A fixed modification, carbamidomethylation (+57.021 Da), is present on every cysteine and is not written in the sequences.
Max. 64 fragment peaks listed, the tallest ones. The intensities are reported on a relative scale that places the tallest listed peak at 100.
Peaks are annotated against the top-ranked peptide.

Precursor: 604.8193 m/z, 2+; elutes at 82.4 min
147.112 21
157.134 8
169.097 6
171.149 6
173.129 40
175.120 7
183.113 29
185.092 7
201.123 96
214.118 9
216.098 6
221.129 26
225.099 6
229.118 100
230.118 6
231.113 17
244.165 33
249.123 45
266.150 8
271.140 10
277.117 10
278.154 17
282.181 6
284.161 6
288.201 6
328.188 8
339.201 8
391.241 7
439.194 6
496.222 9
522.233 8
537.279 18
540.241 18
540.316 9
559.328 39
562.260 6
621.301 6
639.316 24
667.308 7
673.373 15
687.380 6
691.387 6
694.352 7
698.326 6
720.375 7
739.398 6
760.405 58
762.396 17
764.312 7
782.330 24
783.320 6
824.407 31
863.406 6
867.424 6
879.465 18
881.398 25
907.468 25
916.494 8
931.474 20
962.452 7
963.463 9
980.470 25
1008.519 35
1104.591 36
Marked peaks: 147.112 -> y1, 278.154 -> y2, 391.241 -> y3, 559.328 -> y5, 673.373 -> y6, 760.405 -> y7, 907.468 -> y8, 1008.519 -> y9, 201.123 -> b2, 931.474 -> b9, 183.113 -> b2-H2O, 284.161 -> b3-H2O, 173.129 -> a2, 282.181 -> internal PAL
Best match: VTTFSNPALMK - very high, 99%
Elemental formula: C54H89N13O16S | Mass error: -2.5 ppm | Matched intensity: 37% | Cleavages seen: 8 of 10 | Organism: Bdellovibrio bacteriovorus | Neutral mass: 1207.624 Da

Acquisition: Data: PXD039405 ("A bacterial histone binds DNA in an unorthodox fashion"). Recorded for this sample: organism: Bdellovibrio bacteriovorus; material: cells; extract: whole cell extract; method: Q Exactive, HCD, 120 min gradient. The digest was prepared with trypsin. Peptide fragmentation: HCD.